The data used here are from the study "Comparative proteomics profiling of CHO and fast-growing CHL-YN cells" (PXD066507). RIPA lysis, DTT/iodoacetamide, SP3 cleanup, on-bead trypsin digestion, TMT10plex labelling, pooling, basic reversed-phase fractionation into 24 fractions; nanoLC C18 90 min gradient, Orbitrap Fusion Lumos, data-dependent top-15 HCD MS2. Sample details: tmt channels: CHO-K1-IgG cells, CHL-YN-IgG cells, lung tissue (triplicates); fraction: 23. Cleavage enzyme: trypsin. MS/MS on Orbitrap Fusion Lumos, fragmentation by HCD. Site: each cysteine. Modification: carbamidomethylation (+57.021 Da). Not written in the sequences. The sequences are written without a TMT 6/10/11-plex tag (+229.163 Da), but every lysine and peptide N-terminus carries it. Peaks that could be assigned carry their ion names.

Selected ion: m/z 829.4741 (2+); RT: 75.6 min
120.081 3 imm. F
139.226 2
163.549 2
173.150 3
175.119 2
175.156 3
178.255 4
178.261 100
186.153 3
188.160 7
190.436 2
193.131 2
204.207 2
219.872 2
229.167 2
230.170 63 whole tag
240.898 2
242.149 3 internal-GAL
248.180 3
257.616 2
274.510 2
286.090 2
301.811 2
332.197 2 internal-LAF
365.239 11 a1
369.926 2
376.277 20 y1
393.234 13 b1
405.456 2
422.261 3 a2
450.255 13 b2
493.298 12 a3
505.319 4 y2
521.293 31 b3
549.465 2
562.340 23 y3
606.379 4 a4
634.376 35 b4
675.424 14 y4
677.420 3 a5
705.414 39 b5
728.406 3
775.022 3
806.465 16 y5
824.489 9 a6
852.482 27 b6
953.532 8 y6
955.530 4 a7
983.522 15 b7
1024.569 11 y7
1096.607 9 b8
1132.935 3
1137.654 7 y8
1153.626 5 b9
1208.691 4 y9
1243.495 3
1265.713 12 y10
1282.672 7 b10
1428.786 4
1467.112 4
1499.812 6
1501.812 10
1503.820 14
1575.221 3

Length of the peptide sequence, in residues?
It has 11 residues.

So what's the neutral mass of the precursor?
1656.934 Da, the result of (m/z minus 1.00728) times 2.

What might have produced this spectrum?
YGALAFMLGEK
P(correct): 0.99

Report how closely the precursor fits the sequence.
Error in ppm: +1.3 (calculated m/z 829.4730).